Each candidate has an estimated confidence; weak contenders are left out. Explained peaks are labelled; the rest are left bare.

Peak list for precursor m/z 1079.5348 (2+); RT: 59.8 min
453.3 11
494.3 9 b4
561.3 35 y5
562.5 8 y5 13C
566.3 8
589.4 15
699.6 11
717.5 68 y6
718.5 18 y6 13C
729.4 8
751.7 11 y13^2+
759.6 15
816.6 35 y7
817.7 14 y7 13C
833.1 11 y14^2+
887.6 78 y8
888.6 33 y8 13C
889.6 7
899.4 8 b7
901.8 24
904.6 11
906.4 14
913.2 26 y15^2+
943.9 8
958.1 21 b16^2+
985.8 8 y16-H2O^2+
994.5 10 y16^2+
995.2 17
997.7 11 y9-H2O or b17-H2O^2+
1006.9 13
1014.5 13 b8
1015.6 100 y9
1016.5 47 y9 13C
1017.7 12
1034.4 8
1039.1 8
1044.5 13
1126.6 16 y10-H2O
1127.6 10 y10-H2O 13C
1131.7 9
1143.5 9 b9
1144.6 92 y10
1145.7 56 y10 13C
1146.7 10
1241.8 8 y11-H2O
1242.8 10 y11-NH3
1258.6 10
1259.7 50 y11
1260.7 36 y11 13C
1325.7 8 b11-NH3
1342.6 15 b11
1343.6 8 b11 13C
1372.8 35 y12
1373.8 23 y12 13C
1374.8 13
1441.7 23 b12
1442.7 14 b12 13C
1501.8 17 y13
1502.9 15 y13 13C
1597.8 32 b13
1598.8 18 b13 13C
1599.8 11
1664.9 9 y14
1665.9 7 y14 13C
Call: GLYC(cam)YELDEKAVRPGYPK (99%)
Calculated monoisotopic mass: 2157.0565 Da; Precursor mass error: -0.7 ppm; Intensity explained: 81%; Bond coverage: 13 of 17; Protein match: Vitronectin (VTN, Q3ZBS7); Residues: 173-190; Residues whose order the peaks leave open: G1-L2, P14-Y16, P17-K18

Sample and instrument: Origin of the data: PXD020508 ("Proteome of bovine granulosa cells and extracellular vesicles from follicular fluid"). Sample organism: Bos taurus. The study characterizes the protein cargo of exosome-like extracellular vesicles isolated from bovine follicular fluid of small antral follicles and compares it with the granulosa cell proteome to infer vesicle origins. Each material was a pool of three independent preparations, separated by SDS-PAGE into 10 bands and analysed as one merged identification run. Conditions of this sample: material: follicular fluid extracellular vesicles; setting: small antral follicles 3-6 mm; extract: SDS-PAGE 10 bands, in-gel trypsin digest. Peptides were generated by digestion with trypsin. Mass spectrometer: LTQ Orbitrap Velos. Fragment tolerance: 0.5 m/z.